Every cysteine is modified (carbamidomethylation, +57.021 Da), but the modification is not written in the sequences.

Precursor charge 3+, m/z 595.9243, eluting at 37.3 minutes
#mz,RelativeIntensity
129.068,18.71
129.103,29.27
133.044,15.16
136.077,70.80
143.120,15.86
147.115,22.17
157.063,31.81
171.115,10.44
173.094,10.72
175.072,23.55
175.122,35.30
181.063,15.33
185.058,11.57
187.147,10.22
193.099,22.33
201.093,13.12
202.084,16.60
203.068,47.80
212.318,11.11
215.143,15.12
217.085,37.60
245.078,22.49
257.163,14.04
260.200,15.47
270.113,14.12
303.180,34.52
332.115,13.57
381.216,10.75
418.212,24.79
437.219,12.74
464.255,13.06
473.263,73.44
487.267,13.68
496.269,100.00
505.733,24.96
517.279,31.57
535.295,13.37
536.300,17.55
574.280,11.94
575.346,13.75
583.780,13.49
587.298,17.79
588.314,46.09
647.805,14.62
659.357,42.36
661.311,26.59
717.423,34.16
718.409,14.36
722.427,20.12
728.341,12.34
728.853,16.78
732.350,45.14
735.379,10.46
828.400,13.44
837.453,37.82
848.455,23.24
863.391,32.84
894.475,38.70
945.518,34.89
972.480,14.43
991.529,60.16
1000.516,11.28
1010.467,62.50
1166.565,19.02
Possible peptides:
  SDECGAGVFMASHFDR (99%)
Modifications: only the fixed ones
Molecular formula: C74H108N22O26S2
Monoisotopic mass: 1784.7247 Da
Precursor mass error: +14.8 ppm
Explained intensity: 25%
Cleavages seen: 11 of 15
Precursor neutral mass: 1784.751 Da
Cleavage: one end was not made by the enzyme
Order not shown by the fragments: S1-D2, G5-A6, G7-V8, F14-D15
Ion assignments: imm. C(cam) 133.044, a2 175.072, y1 175.122, b2-H2O 185.058, b2 203.068, b3 332.115, y3 437.219, y8++ 505.733, y4 574.280, y10++ 583.780, y12++ 647.805, y5 661.311, y6 732.350, y7 863.391, y8 1010.467, y10 1166.565

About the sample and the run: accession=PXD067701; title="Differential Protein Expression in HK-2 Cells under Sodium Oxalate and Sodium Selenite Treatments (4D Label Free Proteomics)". The sample derives from Homo sapiens. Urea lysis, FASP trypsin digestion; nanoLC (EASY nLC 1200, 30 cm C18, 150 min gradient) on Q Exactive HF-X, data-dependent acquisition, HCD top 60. Recorded for this sample: strain: HK-2; material: cells. The protein sample was treated with trypsin for digestion. Fragmentation technique: HCD.